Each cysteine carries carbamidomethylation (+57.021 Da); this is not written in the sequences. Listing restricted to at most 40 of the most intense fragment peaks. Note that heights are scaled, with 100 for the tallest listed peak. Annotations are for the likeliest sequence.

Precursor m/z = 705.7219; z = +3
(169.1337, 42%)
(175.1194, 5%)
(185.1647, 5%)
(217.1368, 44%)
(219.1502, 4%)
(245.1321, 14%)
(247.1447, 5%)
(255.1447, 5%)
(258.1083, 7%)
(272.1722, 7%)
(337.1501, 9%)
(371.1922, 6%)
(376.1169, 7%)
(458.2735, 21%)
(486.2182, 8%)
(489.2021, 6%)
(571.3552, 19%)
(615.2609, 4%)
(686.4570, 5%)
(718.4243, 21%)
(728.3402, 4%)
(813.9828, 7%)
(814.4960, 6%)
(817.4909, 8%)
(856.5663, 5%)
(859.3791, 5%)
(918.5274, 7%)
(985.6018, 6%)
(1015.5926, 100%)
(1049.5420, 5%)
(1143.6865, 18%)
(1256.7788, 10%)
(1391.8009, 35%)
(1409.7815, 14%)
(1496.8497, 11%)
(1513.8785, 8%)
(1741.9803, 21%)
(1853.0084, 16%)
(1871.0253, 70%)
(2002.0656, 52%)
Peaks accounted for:
175.12	y1 +R
272.17	y2 +P
458.27	y4 +SV
571.36	y5 +I
718.42	y6 +F
817.49	y7 +V
1015.59	y9 +PT
1143.69	y10 +K
1256.78	y11 +L
1513.88	y13 +QE
813.98	y14^2+ +L
1741.98	y15 +D
1871.03	y16 +E
2002.07	y17 +M
245.13	b2 +IM
489.20	b4 +ED
859.38	b7 +LQE
255.14	y2-NH3
1496.85	y13-NH3
1853.01	y16-H2O
217.14	a2
219.15	VF-CO internal
247.14	VF internal
258.11	QE internal
371.19	LQE internal
376.12	MED internal
486.22	EDLQ internal
Proposed peptide: IMEDLQELKPTVFISVPR
Certainty: 99%
PTMs: none
Chemical formula: C96H159N23O28S
Monoisotopic mass: 2114.1446 Da
Precursor mass error: -0.3 ppm
Matched intensity: 78%
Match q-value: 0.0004
Source protein: Long-chain-fatty-acid--CoA ligase (NEMVEDRAFT_v1g239941, A7RQC0)
Protein positions: 339-356
Neutral mass: 2114.144 Da

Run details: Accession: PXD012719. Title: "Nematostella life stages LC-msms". The sample was obtained from Nematostella vectensis. Digested with trypsin. Data were collected on Q Exactive. Charge deconvolution was applied to those fragments whose charge was readable.